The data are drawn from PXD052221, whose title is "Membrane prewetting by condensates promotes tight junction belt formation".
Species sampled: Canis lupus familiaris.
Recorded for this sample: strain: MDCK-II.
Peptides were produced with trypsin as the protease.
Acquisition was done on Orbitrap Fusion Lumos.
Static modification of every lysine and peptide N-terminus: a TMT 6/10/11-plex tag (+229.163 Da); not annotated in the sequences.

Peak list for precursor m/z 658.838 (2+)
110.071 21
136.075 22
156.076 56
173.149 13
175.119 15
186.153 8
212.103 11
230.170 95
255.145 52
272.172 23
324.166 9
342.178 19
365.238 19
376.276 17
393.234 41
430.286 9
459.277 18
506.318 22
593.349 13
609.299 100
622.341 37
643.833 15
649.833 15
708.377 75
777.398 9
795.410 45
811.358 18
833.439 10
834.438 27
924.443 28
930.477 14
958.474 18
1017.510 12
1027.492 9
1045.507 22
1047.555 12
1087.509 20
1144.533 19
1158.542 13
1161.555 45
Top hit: YLSDSYSPR
Assignment confidence: near certain
Elemental formula: C56[13C]4H90N13[15N]O19 | Theoretical neutral mass: 1315.6611 Da | Matched intensity: 66%
Labelled peaks: 136.075 = imm Y | 175.119 = y(1) | 230.170 = whole tag | 255.145 = y(2)-NH3 | 272.172 = y(2) | 342.178 = y(3)-NH3 | 365.238 = a(1) | 393.234 = b(1) | 506.318 = b(2) | 593.349 = b(3) | 609.299 = y(5) | 649.833 = precursor-H2O(2+) | 708.377 = b(4) | 777.398 = b(5)-H2O | 795.410 = b(5) | 811.358 = y(7) | 924.443 = y(8) | 930.477 = a(6) | 958.474 = b(6) | 1017.510 = a(7) | 1027.492 = b(7)-H2O | 1045.507 = b(7)